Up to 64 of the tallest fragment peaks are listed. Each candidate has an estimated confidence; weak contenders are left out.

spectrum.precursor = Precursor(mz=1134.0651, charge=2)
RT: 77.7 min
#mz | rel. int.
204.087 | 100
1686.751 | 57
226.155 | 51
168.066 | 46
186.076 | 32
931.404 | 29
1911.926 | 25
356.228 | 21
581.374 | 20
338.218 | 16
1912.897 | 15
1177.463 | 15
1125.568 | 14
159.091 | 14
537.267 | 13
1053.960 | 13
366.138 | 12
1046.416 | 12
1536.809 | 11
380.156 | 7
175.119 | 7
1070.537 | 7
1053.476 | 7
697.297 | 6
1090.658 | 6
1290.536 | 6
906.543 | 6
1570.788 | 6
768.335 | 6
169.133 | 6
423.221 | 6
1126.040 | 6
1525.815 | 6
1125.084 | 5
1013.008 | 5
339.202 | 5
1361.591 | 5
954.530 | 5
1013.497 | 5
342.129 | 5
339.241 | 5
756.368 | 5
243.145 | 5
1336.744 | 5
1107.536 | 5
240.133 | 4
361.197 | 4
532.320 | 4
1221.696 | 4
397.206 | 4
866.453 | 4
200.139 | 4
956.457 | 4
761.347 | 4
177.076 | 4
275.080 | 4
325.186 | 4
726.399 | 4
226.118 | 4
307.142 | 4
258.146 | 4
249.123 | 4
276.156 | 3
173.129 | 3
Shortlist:
- KNLPKPVDALMEYAC[+57.0215]NFEK (99%)
PTMs: carbamidomethylation on C15; Formula: C101H159N25O30S2; Monoisotopic mass: 2266.1126 Da; Error: +1.3 ppm; Share of listed intensity explained: 35%; Bonds covered: 9 of 18; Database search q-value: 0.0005; Source protein: Alpha-macroglobulin receptor-binding domain-containing protein (DPMN_092859, A0A9D4L2A4); Position in protein: 461-479; Stretches of unproven order: K1-N2, P4-K5, P6-E12, E18-K19
Assignments: 226.12 [b2-NH3] | 243.15 [b2] | 258.15 [y2-H2O] | 276.16 [y2] | 325.19 [internal-NLP] | 338.22 [b3-H2O] | 339.20 [b3-NH3] | 339.24 [internal-LPK] | 356.23 [b3] | 423.22 [y3] | 537.27 [y4] | 581.37 [b5] | 697.30 [y5] | 768.34 [y6] | 931.40 [y7] | 956.46 [y16²⁺] | 1013.01 [y17²⁺] | 1125.57 [p-NH3²⁺] | 1336.74 [b12] | 1686.75 [y14] | 1911.93 [y16]

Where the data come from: Taxon: Dreissena polymorpha. Enzymatic digestion was performed using trypsin. MS/MS acquired on Q Exactive HF.